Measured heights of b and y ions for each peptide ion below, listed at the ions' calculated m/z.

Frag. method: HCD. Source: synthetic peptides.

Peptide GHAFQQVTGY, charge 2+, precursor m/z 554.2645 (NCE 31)
182.0812	909	y1
195.0876	220	b2
239.1026	999	y2
266.1248	200	b3
271.1295	100	b5++
335.1588	220	b6++
340.1503	500	y3
384.6930	70	b7++
413.1932	140	b4
435.2169	230	b8++
439.2187	40	y4
463.7276	40	b9++
541.2518	300	b5
567.2773	20	y5
669.3104	679	b6
768.3787	539	b7
869.4265	220	b8
926.4479	120	b9

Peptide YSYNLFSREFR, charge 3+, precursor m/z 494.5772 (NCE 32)
175.1190	60	y1
251.1026	60	b2
322.1874	60	y2
347.6852	20	y5++
421.2194	60	y6++
451.2299	20	y3
477.7614	80	y7++
534.7829	220	y8++
616.3146	629	y9++
659.8306	999	y10++

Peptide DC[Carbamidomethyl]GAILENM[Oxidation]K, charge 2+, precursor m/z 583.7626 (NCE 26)
147.1128	30	y1
276.0649	470	b2
294.1482	60	y2
333.0863	430	b3
382.2046	10	y6++
404.1234	599	b4
408.1911	200	y3
517.2075	260	b5
526.2492	60	y9++
537.2337	330	y4
630.2916	80	b6
650.3178	869	y5
759.3342	40	b7
763.4019	679	y6
834.4390	200	y7
891.4604	999	y8

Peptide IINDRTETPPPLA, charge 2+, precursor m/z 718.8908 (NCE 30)
203.1390	20	y2
227.1754	80	b2
300.1918	150	y3
397.2445	659	y4
472.2458	50	b8++
494.2973	929	y5
520.7722	290	b9++
569.2986	460	b10++
612.3464	30	b5
617.8250	210	b11++
674.3670	50	b12++
713.3940	20	b6
842.4366	200	b7
943.4843	999	b8
1040.5371	50	b9
1137.5898	40	b10
1210.6062	90	y11

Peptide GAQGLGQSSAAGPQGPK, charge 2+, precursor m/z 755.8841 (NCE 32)
129.0659	80	b2
147.1128	10	y1
244.1656	70	y2
257.1244	120	b3
301.1870	170	y3
314.1459	290	b4
427.2299	100	b5
429.2456	10	y4
484.2514	50	b6
526.2984	230	y5
583.3198	460	y6
612.3100	20	b7
654.3569	320	y7
691.8548	30	y15++
699.3420	10	b8
725.3940	230	y8
812.4261	340	y9
899.4581	629	y10
1027.5167	160	y11
1084.5382	999	y12
1197.6222	120	y13
1254.6437	270	y14

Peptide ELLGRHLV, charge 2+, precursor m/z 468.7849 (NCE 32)
118.0863	70	y1
231.1703	130	y2
243.1339	230	b2
291.1795	20	y5++
347.7216	180	y6++
353.7034	80	b6++
368.2292	80	y3
404.2636	100	y7++
410.2454	170	b7++
524.3303	40	y4
569.3406	120	b5
581.3518	699	y5
694.4359	999	y6
706.3995	290	b6
807.5200	60	y7
819.4835	50	b7

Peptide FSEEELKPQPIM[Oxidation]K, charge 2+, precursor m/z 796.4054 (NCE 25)
147.1128	100	y1
235.1077	70	b2
294.1482	320	y2
364.1503	60	b3
407.2323	20	y3
493.1929	110	b4
504.2850	440	y4
550.3126	30	y9++
593.2930	20	b10++
614.8339	160	y10++
622.2355	250	b5
632.3436	10	y5
649.8350	30	b11++
679.3552	200	y11++
722.8712	220	y12++
729.3964	999	y6
735.3196	330	b6
857.4913	350	y7
863.4146	150	b7
960.4673	20	b8
970.5754	180	y8
1088.5259	230	b9
1099.6180	110	y9
1228.6606	70	y10
1298.6627	150	b11
1357.7031	30	y11
1445.6981	50	b12

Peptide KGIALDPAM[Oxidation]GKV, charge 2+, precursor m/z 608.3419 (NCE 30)
118.0863	120	y1
186.1237	509	b2
299.2078	160	b3
303.2027	150	y3
348.2080	90	b7++
370.2449	260	b4
450.2381	110	y4
483.3289	270	b5
544.2944	120	y11++
549.8024	170	b11++
598.3559	949	b6
618.3279	999	y6
733.3549	210	y7
766.4457	240	b8
846.4390	150	y8
913.4811	330	b9
917.4761	250	y9
970.5026	130	b10
1087.5817	200	y11

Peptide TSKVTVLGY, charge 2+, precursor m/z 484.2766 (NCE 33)
182.0812	999	y1
189.0870	30	b2
239.1026	799	y2
317.1819	40	b3
352.1867	70	y3
416.2504	100	b4
517.2980	120	b5
616.3665	250	b6
729.4505	100	b7
779.4662	40	y7
786.4720	70	b8
866.4982	30	y8

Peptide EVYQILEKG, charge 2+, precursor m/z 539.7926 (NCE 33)
204.1343	999	y2
229.1183	342	b2
333.1768	457	y3
446.2609	799	y4
520.2402	57	b4
559.3450	771	y5
633.3243	29	b5
687.4036	285	y6
850.4669	599	y7